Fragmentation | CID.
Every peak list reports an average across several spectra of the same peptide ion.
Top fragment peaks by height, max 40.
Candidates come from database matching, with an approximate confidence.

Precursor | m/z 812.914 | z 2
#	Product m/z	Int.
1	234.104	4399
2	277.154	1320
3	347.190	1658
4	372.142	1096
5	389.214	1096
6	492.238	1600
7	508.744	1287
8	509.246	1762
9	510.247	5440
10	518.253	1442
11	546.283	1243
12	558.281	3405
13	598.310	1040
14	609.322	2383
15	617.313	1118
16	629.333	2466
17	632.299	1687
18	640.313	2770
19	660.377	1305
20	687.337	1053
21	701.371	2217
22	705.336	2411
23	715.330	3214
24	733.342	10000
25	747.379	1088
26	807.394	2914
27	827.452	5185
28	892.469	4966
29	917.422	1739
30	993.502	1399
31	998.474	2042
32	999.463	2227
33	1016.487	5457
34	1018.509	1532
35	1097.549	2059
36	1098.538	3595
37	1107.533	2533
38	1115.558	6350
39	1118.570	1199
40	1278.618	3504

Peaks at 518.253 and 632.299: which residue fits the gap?
Spacing 114.046 -> asparagine (N), residue mass 114.043.

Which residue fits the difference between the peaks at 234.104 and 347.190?
Observed difference: 113.086. Matching residue: leucine or isoleucine (L/I). Residue mass: 113.084.

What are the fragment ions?
234.10 (y(2)) | 277.15 (internal YI) | 347.19 (y(3)) | 372.14 (internal QEN) | 389.21 (b(3)) | 492.24 (y(4)-H2O) | 510.25 (y(4)) | 518.25 (b(4)) | 546.28 (internal PSVVY) | 609.32 (y(5)) | 632.30 (b(5)) | 715.33 (b(6)-H2O) | 733.34 (b(6)) | 892.47 (y(8)) | 917.42 (b(8)) | 993.50 (y(9)) | 998.47 (b(9)-H2O) | 999.46 (b(9)-NH3) | 1016.49 (b(9)) | 1097.55 (b(10)-H2O) | 1098.54 (b(10)-NH3) | 1107.53 (y(10)) | 1115.56 (b(10)) | 1278.62 (b(11))

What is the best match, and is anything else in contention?
LFQENTPSVVYITN - almost certain

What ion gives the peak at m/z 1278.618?
m/z 1278.618 is due to b(11), that is, the first 11 residues (LFQENTPSVVY), charge 1+.

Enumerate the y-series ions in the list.
y2, y3, y4, y5, y8, y9 and y10.